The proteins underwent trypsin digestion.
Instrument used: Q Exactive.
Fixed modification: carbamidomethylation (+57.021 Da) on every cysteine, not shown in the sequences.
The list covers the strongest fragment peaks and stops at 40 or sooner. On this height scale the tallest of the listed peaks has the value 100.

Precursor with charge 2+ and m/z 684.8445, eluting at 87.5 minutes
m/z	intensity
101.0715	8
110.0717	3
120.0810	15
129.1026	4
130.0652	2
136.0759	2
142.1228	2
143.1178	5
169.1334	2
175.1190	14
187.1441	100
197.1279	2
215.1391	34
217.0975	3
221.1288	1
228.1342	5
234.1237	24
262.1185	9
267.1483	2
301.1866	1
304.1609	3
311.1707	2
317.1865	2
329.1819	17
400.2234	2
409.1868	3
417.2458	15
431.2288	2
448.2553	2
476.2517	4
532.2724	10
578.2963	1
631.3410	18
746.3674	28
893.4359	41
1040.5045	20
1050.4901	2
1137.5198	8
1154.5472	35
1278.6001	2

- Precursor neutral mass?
  1367.674 Da = 2 × (m/z − 1.00728).

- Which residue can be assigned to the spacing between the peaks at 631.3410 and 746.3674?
  The two peaks differ by 115.0264; this matches aspartate (D), residue mass 115.0269.

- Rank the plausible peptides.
    TLNFFDVDLER [99%]

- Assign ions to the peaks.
  120.0810	imm F
175.1190	y1
187.1441	a2
197.1279	b2-H2O
215.1391	b2
228.1342	internal-LN
234.1237	internal-NF-CO
262.1185	internal-NF
301.1866	a3
304.1609	y2
311.1707	b3-H2O
329.1819	b3
400.2234	y3-NH3
409.1868	internal-NFF
417.2458	y3
448.2553	a4
476.2517	b4
532.2724	y4
631.3410	y5
746.3674	y6
893.4359	y7
1040.5045	y8
1137.5198	y9-NH3
1154.5472	y9

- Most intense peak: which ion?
  The m/z 187.1441 peak is a2, meaning the first 2 residues (TL), charge 1+, minus CO.

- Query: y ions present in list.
  y1, y2, y3, y4, y5, y6, y7, y8 and y9.

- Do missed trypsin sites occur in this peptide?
  None.